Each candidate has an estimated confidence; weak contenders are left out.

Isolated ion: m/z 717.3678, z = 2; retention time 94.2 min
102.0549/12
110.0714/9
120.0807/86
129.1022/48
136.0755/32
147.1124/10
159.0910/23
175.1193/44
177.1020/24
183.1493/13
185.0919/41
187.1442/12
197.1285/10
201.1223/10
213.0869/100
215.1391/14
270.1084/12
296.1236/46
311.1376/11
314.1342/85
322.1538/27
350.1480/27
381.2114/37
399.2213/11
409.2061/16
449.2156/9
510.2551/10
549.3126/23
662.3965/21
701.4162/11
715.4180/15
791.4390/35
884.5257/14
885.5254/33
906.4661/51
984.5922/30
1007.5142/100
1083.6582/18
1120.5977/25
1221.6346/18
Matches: {"[Delta:H(2)C(2)]-ADTLTDEINFLR": 0.85, "something else": 0.15}
Precursor error: +0.9 ppm
Explained intensity: 64%
Neutral mass: 1432.721 Da
Order not fixed by the main ion series: A1-D2, N9-L11
Ion assignments: 175.1193: y1, 549.3126: y4, 662.3965: y5, 791.4390: y6, 906.4661: y7, 1007.5142: y8, 1120.5977: y9, 1221.6346: y10, 213.0869: b2, 314.1342: b3, 296.1236: b3-H2O, 409.2061: b4-H2O, 510.2551: b5-H2O, 185.0919: a2, 187.1442: internal TL-CO, 197.1285: internal TL-H2O, 215.1391: internal TL, 102.0549: immonium E, 120.0807: immonium F

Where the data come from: This one is from Homo sapiens. Sample details: material: wound fluid; clinical group: fingertip amputation wound; treatment: silicone finger cap. The digest was prepared with trypsin. Measured on Q Exactive HF.